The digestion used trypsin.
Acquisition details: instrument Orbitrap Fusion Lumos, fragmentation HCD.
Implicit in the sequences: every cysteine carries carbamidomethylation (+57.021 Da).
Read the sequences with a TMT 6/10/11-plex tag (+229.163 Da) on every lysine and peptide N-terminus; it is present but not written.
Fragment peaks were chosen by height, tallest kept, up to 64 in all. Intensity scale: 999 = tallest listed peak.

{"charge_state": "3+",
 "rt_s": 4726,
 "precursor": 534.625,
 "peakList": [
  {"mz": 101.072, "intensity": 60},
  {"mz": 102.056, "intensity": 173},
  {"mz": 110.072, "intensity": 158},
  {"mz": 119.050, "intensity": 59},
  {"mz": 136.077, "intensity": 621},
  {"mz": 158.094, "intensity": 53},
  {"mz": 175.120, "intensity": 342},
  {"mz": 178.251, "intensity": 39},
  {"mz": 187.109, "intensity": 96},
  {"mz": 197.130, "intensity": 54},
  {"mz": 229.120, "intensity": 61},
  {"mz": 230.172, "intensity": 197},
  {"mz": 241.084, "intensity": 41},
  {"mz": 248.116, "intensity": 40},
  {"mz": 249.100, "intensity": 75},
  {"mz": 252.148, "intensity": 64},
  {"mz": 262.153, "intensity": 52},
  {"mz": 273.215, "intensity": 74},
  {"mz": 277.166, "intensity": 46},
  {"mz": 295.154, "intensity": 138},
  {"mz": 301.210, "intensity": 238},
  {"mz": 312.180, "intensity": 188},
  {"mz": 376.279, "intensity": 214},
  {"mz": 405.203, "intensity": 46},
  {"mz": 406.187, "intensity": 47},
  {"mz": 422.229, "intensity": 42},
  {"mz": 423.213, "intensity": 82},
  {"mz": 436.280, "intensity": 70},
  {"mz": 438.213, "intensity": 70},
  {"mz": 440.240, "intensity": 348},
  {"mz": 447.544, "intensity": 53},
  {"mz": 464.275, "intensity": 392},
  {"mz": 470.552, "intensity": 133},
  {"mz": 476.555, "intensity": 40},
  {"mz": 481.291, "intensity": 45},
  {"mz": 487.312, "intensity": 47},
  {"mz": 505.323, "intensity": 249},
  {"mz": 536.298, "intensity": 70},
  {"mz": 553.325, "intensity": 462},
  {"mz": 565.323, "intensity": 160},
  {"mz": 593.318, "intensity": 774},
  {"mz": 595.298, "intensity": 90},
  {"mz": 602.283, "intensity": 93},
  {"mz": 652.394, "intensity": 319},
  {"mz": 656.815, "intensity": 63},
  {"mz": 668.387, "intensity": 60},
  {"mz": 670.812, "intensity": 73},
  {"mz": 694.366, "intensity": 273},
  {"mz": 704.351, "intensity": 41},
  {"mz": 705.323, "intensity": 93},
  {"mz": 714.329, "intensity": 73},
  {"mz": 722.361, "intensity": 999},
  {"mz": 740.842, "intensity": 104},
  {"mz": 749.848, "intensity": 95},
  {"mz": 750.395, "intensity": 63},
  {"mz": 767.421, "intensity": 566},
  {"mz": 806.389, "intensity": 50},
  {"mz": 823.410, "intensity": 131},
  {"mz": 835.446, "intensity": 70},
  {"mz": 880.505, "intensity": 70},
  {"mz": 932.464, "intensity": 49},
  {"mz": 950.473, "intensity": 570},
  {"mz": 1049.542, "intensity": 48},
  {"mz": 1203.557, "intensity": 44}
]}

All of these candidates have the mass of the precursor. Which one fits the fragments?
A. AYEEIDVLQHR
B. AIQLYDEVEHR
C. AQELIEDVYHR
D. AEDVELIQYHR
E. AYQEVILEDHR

A fits best. Looking at matched b and y ions, we get 15 for A, 3 for B, 3 for C, 3 for D and 4 for E.

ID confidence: 99%
Fragment annotation: 101.072 [immonium Q]; 102.056 [immonium E]; 110.072 [immonium H]; 136.077 [immonium Y]; 158.094 [y1-NH3]; 175.120 [y1]; 229.120 [internal ID]; 230.172 [whole tag]; 273.215 [a1]; 277.166 [y4^2]; 295.154 [y2-NH3]; 301.210 [b1]; 312.180 [y2]; 422.229 [y3-H2O]; 423.213 [y3-NH3]; 436.280 [a2]; 440.240 [y3]; 464.275 [b2]; 536.298 [y4-NH3]; 553.325 [y4]; 565.323 [a3]; 593.318 [b3]; 652.394 [y5]; 694.366 [a4]; 704.351 [b4-H2O]; 722.361 [b4]; 750.395 [y6-NH3]; 767.421 [y6]; 835.446 [b5]; 880.505 [y7]; 932.464 [b6-H2O]; 950.473 [b6]; 1049.542 [b7]